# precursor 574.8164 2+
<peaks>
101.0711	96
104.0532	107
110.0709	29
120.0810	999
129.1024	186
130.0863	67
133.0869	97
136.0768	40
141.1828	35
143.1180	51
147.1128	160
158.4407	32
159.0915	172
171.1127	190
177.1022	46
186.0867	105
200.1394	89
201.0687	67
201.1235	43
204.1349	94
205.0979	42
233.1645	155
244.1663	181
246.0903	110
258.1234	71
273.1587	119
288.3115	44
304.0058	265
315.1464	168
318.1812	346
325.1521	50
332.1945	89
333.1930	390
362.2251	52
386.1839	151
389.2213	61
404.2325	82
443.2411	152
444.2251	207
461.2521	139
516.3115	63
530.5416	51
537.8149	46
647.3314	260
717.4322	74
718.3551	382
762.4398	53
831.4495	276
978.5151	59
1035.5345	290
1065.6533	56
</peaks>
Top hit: IGFLAWQWK
Reliability: high, 99%
Elemental formula: C59H81N13O11 | Calculated monoisotopic mass: 1147.6179 Da | Precursor mass error: +0.3 ppm | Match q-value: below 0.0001 | Protein match: Sulfatase (HCBAA847_0006, A0AAI8MLP6) | Organism: Helicobacter cinaedi | Order taken from the database: none
Interpreted peaks: {"147.1128": "y1", "333.1930": "y2", "461.2521": "y3", "647.3314": "y4", "718.3551": "y5", "831.4495": "y6", "978.5151": "y7", "1035.5345": "y8", "171.1127": "b2", "318.1812": "b3", "129.1024": "y1-H2O", "130.0863": "y1-NH3", "443.2411": "y3-H2O", "444.2251": "y3-NH3", "143.1180": "a2", "177.1022": "int. GF-CO", "205.0979": "int. GF", "258.1234": "int. AW", "315.1464": "int. WQ", "332.1945": "int. FLA", "386.1839": "int. AWQ", "389.2213": "int. GFLA", "101.0711": "Q immonium", "120.0810": "F immonium", "159.0915": "W immonium"}

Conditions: The sample was sourced from Helicobacter cinaedi CCUG 18818 = ATCC BAA-847. Conditions of this sample: strain: ATCC BAA-847. The digest was prepared with trypsin. Source instrument: Q Exactive HF.